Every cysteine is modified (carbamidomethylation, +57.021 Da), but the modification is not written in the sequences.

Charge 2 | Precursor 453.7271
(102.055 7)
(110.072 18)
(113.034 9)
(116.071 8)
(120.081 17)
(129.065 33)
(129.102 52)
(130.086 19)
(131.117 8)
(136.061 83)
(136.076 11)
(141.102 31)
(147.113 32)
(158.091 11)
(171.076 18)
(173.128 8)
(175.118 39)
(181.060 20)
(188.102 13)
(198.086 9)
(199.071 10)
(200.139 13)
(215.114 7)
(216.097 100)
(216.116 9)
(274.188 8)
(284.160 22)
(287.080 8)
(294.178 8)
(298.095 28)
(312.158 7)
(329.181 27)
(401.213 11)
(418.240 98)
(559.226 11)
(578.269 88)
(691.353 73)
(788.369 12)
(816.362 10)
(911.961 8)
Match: TNLCGSVR
Confidence in the match: 0.99
Formula: C35H63N13O13S
Theoretical neutral mass: 905.4389 Da
Matched intensity: 51%
Cleavages seen: 5 of 7
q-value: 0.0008
From protein: S-(hydroxymethyl)glutathione dehydrogenase (DASC09_012370, A0AAV5QGK2)
Location: 114-121
Measured neutral mass: 905.440 Da
Residues the ladder does not order: T1-N2, G5-S6
What each peak is:
158.091 → y1-NH3
175.118 → y1
188.102 → a2
198.086 → b2-H2O
199.071 → b2-NH3
216.097 → b2
274.188 → y2
312.158 → b3-NH3
329.181 → b3
401.213 → y4-NH3
418.240 → y4
578.269 → y5
691.353 → y6
788.369 → y7-NH3

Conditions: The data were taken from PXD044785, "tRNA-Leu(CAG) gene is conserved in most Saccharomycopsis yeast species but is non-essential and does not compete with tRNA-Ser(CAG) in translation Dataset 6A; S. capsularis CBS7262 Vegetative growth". The sample was prepared from Saccharomycopsis capsularis. Experimental condition: strain: CBS7262; material: cells; time: vegetative growth, 3 days; medium: YPD agar. Peptides were produced with trypsin as the protease. The measurements used Q Exactive as the mass spectrometer and HCD for fragmentation.